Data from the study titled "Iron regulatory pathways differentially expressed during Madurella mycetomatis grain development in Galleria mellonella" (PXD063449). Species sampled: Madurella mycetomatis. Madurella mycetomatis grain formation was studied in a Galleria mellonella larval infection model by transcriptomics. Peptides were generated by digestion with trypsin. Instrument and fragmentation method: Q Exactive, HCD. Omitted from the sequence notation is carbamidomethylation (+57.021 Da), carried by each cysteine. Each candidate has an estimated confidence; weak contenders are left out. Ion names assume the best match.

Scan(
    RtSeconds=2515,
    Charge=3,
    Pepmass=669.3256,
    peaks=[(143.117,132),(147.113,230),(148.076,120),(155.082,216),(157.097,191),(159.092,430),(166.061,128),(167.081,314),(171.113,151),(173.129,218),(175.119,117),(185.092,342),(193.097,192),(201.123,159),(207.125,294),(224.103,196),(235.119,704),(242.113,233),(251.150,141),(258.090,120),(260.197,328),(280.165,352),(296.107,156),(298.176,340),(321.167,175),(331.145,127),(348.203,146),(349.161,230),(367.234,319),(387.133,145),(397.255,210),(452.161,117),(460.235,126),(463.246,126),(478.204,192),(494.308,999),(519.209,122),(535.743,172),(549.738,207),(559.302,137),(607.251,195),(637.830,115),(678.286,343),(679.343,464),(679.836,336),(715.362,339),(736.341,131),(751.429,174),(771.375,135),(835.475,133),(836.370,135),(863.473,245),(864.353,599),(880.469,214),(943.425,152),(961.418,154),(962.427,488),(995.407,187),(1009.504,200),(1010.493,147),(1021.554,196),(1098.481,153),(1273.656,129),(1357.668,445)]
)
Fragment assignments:
y1 +K: 147.11
y2 +I: 260.20
y3 +H: 397.26
y4 +P: 494.31
y6 +AW: 751.43
y7 +E: 880.47
y8 +E: 1009.50
y12: 1357.67
y12(2+): 679.34
y13-NH3(2+): 736.34
a2: 193.10
internal GPS-H2O: 224.10
internal GPS: 242.11
internal PSL-H2O: 280.17
internal PSL: 298.18
internal PHI: 348.20
internal PGGH: 349.16
internal PGGHE: 478.20
internal PGGHEE: 607.25
immonium W: 159.09
Interpretation: YGPSLMPGGHEEAWPHIK, 0.90
Molecular formula: C92H132N24O25S; Mass error: +1.7 ppm; Intensity explained: 39%; Backbone bonds with an ion: 8 of 17; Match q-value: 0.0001; Protein match: 6-phosphogluconate dehydrogenase, decarboxylating (MMYC01_202866, A0A175W9A6); Location: 166-183; Taxon: Madurella mycetomatis; Measured neutral mass: 2004.955 Da